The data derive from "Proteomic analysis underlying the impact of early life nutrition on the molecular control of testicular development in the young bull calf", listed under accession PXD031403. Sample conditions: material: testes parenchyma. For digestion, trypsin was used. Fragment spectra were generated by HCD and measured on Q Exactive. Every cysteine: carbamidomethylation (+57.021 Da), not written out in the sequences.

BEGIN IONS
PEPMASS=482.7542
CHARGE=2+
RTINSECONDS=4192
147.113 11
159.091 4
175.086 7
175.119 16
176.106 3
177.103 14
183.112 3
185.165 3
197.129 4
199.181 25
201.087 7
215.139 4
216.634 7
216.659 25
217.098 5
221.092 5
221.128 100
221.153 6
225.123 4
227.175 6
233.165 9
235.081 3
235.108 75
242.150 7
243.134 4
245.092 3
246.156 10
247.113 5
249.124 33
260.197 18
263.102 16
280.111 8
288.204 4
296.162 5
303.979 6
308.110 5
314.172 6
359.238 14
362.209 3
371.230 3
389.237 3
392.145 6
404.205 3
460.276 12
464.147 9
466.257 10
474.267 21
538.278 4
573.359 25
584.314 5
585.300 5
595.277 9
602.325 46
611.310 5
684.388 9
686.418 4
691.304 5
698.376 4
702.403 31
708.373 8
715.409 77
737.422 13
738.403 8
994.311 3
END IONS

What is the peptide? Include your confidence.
{"DFEIAELK": 0.99}

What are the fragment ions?
147.113 = y1 | 260.197 = y2 | 389.237 = y3 | 460.276 = y4 | 573.359 = y5 | 702.403 = y6 | 263.102 = b2 | 392.145 = b3 | 371.230 = y3-H2O | 684.388 = y6-H2O | 245.092 = b2-H2O | 235.108 = a2 | 296.162 = internal EIA-H2O | 314.172 = internal EIA

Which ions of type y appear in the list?
y1, y2, y3, y4, y5 and y6.

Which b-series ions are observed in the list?
b2 and b3.

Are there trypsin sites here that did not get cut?
Missed cleavages: none.